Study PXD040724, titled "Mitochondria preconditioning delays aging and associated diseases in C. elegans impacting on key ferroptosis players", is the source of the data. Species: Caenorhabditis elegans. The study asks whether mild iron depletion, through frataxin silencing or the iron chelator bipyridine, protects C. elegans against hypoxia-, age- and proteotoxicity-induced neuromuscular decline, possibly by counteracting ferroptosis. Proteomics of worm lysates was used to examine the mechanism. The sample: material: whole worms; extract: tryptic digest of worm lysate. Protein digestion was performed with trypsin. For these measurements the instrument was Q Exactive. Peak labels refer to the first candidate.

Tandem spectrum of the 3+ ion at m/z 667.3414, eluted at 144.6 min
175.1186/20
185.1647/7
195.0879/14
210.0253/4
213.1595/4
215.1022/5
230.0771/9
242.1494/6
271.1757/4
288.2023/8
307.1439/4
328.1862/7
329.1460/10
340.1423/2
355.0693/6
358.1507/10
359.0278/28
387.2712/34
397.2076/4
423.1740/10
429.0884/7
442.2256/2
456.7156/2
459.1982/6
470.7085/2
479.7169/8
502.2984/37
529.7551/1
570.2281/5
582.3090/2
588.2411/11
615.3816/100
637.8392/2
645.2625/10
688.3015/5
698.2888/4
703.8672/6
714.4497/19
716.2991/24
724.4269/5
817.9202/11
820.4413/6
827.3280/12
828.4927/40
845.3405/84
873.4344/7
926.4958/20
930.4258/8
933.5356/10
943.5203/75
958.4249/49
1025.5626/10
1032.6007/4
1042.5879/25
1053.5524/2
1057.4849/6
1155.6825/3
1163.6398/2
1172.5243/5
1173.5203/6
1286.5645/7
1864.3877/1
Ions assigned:
- y(1) +R, 175.12
- y(2) +I, 288.20
- y(3) +V, 387.27
- y(4) +D, 502.30
- y(5) +L, 615.38
- y(6) +V, 714.45
- y(7) +N, 828.49
- y(8) +D, 943.52
- y(9) +V, 1042.59
- y(10) +L, 1155.68
- b(2) +GH, 195.09
- b(3) +Y, 358.15
- b(4) +T, 459.20
- b(5) +E, 588.24
- b(6) +G, 645.26
- b(7) +A, 716.30
- b(8) +E, 845.34
- b(8)(2+), 423.17
- b(9) +L, 958.42
- b(9)(2+), 479.72
- b(10) +V, 1057.48
- b(11) +D, 1172.52
- b(12) +N, 1286.56
- y(2)-NH3, 271.18
- y(8)-NH3, 926.50
- y(9)-NH3, 1025.56
- b(3)-H2O, 340.14
- b(5)-H2O, 570.23
- b(7)-H2O, 698.29
- b(8)-H2O, 827.33
- b(9)-H2O(2+), 470.71
- a(7), 688.30
- a(9), 930.43
- int. LV-CO, 185.16
- int. LV, 213.16
- int. VD, 215.10
- int. DN, 230.08
- int. LVD, 328.19
- int. VDN, 329.15
- int. LVDN, 442.23
- b(11) M+1, 1173.52
Best candidate: GHYTEGAELVDNVLDVIR
Match confidence: confident, 99%
Modified residues: none
Formula: C87H138N24O30
Theoretical neutral mass: 1999.0011 Da
Precursor error: +0.7 ppm
Bond coverage: 16 of 17
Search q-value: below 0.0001